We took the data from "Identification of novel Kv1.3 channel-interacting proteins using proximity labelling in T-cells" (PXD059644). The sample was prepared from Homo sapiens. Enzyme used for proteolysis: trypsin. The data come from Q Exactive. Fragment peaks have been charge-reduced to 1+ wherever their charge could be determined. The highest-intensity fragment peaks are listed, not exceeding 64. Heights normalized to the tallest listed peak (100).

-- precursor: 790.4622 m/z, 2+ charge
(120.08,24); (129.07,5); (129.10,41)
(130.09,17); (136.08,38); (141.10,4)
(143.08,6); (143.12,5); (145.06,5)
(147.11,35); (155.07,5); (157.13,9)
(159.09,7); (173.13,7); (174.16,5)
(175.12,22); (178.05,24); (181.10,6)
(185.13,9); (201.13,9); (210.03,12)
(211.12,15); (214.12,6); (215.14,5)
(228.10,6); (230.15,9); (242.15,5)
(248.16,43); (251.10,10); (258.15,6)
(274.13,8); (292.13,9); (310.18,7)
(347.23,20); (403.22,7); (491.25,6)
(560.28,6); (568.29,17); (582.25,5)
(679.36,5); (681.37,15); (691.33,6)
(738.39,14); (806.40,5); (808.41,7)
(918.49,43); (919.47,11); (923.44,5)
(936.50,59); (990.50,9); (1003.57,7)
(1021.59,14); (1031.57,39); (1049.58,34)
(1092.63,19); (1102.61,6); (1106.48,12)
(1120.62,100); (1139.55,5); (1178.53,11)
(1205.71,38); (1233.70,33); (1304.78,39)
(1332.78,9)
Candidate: ARPQDLGPTIAIVTK
Estimated confidence: 0.99
Chemical formula: C70H122N20O21
Theoretical neutral mass: 1578.9093 Da
Cleavages seen: 9 of 14
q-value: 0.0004
Protein match: TBC1 domain family member 5 (TBC1D5, Q92609)
Residues: 286-300
Residues the ladder does not order: A1-D5, P8-T9
Peaks accounted for: 147.11 [y1] | 248.16 [y2] | 347.23 [y3] | 568.29 [b5] | 681.37 [b6] | 738.39 [b7] | 936.50 [b9] | 1049.58 [b10] | 1120.62 [b11] | 1233.70 [b12] | 1332.78 [b13] | 129.10 [y1-H2O] | 130.09 [y1-NH3] | 230.15 [y2-H2O] | 211.12 [b2-NH3] | 918.49 [b9-H2O] | 919.47 [b9-NH3] | 1031.57 [b10-H2O] | 1102.61 [b11-H2O] | 1021.59 [a10] | 1092.63 [a11] | 1205.71 [a12] | 1304.78 [a13] | 157.13 [IA-CO internal] | 173.13 [VT-CO internal] | 185.13 [IA internal] | 201.13 [VT internal] | 215.14 [TI internal]